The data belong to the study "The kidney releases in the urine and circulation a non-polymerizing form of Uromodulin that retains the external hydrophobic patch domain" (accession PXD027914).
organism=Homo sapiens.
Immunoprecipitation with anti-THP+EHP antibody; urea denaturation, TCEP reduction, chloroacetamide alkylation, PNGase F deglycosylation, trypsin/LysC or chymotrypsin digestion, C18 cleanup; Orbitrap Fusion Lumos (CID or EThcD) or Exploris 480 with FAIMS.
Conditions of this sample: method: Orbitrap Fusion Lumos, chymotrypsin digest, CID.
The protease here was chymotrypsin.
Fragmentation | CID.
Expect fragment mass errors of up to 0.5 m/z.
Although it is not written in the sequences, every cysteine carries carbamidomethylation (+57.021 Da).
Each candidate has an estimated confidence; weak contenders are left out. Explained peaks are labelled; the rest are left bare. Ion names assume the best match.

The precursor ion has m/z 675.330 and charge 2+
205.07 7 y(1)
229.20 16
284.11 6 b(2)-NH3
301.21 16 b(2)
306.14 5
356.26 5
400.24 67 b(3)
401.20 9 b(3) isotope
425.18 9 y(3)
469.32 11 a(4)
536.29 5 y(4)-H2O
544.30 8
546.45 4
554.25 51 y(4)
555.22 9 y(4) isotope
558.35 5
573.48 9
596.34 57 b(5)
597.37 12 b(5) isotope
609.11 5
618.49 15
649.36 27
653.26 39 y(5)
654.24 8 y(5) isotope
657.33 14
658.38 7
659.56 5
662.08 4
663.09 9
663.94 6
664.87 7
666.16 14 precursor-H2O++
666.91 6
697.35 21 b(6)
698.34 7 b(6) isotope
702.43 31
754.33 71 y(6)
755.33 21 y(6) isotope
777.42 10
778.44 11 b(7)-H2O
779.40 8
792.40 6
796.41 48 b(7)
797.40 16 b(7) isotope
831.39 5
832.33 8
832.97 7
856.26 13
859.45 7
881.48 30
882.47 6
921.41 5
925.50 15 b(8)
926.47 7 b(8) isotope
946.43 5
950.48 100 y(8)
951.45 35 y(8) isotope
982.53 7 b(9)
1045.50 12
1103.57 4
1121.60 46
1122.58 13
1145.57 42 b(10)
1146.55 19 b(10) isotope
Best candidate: NWVPVTVEGYW
Est. probability: 0.99
Modified residues: none; Elemental formula: C66H88N14O17; Calculated mass: 1348.6452 Da; Observed mass: 1348.645 Da; Order taken from the database: N1-W2, P4-V5